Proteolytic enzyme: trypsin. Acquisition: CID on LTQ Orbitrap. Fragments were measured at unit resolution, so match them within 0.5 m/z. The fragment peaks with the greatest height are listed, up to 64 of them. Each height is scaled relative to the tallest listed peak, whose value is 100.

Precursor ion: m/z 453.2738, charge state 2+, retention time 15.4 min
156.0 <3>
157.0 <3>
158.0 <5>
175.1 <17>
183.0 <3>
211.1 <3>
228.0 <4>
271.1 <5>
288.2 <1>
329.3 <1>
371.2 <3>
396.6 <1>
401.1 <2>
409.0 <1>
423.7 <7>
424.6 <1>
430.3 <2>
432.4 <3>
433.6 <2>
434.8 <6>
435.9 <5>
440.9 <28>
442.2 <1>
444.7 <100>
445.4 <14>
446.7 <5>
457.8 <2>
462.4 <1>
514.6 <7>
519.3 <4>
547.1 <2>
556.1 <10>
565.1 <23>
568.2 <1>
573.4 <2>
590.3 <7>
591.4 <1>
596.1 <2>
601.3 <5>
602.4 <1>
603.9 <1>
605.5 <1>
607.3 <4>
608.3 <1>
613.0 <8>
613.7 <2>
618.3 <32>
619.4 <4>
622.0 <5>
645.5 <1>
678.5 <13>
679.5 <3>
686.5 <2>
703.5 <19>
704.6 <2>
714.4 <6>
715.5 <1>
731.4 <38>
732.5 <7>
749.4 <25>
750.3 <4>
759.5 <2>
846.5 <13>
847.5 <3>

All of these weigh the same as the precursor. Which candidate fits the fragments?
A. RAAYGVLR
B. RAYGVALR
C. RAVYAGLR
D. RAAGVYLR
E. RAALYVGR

Answer: A

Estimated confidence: 99%
Peak assignments:
mz,ion
444.7,p-H2O++
731.4,b7
618.3,b6
749.4,y7
703.5,a7
175.1,y1
678.5,y6
714.4,b7-NH3
601.3,b6-NH3
519.3,b5
619.4,b6 isotope
607.3,y5
750.3,y7 isotope
228.0,b2
211.1,b2-NH3
679.5,y6 isotope
602.4,b6-NH3 isotope
608.3,y5 isotope
715.5,b7-NH3 isotope